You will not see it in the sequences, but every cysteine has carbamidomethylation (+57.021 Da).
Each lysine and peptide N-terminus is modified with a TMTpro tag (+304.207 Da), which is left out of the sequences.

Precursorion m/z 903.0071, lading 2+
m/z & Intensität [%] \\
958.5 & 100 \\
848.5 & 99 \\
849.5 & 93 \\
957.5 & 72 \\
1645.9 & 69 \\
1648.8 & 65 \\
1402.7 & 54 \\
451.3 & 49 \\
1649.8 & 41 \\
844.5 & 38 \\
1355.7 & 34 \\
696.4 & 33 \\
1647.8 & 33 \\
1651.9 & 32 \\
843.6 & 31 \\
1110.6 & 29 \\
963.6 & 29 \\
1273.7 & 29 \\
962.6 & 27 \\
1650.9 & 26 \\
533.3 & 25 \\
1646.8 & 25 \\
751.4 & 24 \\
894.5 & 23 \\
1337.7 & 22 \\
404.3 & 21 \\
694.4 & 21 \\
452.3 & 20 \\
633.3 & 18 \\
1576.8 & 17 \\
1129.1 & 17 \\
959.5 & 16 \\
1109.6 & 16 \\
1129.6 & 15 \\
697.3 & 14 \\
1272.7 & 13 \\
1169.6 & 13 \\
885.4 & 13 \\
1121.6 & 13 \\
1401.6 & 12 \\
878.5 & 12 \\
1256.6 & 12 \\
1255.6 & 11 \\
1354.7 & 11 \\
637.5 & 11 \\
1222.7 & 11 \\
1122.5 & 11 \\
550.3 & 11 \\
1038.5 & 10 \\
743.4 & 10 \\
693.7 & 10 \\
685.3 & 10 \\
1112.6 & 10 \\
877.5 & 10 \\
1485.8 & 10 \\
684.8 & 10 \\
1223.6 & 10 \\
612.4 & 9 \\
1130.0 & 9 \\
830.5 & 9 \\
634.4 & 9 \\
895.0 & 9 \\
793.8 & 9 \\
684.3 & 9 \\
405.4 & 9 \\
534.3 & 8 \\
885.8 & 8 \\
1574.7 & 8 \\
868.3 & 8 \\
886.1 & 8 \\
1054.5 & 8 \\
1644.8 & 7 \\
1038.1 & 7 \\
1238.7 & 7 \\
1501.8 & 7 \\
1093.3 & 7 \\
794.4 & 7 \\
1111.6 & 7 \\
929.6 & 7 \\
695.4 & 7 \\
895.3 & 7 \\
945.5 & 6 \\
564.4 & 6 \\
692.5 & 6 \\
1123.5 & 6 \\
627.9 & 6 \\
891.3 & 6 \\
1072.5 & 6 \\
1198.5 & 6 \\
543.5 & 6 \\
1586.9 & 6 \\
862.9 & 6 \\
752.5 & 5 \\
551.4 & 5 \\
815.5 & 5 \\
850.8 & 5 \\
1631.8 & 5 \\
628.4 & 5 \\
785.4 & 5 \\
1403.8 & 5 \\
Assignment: VEYFNPGGSVK
Probability: 0.99
Next best: -
Mods: only the fixed ones; Theoretical neutral mass: 1804.0016 Da; Precursor error: -1.1 ppm; Backbone bonds with an ion: 10 of 10; Order not fixed by the main ion series: none
Interpreted peaks: 848.5 -> y6; 957.5 -> b5; 451.3 -> y1; 696.4 -> b3; 843.6 -> b4; 962.6 -> y7; 533.3 -> b2; 751.4 -> y5; 1337.7 -> b10-NH3; 404.3 -> b1; 694.4 -> y4; 452.3 -> y1 iso1; 1109.6 -> y8; 697.3 -> b3 iso1; 1272.7 -> y9; 1401.6 -> y10; 1255.6 -> b9; 1354.7 -> b10; 637.5 -> y3; 550.3 -> y2; 830.5 -> y6-H2O; 534.3 -> b2 iso1; 1054.5 -> b6; 1238.7 -> b9-NH3; 695.4 -> y4 iso1; 945.5 -> y7-NH3; 627.9 -> y9-H2O²⁺; 752.5 -> y5 iso1; 815.5 -> a4

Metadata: organism=Streptomyces formicae. Conditions of this sample: material: whole-cell biomass; medium: SFM agar; time: 5 days growth. The protease used was trypsin. Acquisition details: instrument Orbitrap Eclipse, fragmentation CID. MS2 resolution: low (0.5 m/z tolerance).